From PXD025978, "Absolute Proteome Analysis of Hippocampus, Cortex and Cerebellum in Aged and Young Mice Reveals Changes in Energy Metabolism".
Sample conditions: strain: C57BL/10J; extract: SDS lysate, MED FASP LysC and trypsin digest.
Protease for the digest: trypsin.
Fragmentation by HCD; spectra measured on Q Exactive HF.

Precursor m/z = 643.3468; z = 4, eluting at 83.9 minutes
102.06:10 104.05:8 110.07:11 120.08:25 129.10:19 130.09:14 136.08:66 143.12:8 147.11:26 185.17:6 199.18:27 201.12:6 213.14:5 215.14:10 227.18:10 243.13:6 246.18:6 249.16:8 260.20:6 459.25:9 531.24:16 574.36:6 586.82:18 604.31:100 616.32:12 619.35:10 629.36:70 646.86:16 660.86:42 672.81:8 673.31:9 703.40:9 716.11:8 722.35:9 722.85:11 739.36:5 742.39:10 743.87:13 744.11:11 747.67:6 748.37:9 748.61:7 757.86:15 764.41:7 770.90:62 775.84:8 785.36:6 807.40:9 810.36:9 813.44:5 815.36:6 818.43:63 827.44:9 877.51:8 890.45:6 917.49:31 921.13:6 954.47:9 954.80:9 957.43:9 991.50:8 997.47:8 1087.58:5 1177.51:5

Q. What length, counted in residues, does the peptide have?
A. Number of residues: 24.

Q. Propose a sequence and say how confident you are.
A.
- NLRVGSHITGGDIYGIVN(deam)ENSLIK [95%]

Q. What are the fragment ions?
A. 102.06 -> imm(E) | 110.07 -> imm(H) | 129.10 -> y1-H2O | 130.09 -> y1-NH3 | 136.08 -> imm(Y) | 147.11 -> y1 | 199.18 -> internal LI-CO | 201.12 -> internal SL | 215.14 -> internal IT | 227.18 -> internal LI | 260.20 -> y2 | 459.25 -> y8²⁺ | 604.31 -> b12²⁺ | 660.86 -> b13²⁺ | 703.40 -> y6 | 742.39 -> b14²⁺ | 764.41 -> b7 | 770.90 -> b15²⁺ | 818.43 -> y7 | 827.44 -> b16²⁺ | 877.51 -> b8 | 917.49 -> y8

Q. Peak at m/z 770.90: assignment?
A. The ion b15²⁺ accounts for m/z 770.90: the first 15 residues (NLRVGSHITGGDIYG), charge 2+.

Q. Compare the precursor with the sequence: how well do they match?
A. Theoretical m/z 643.3448; mass error +3.1 ppm.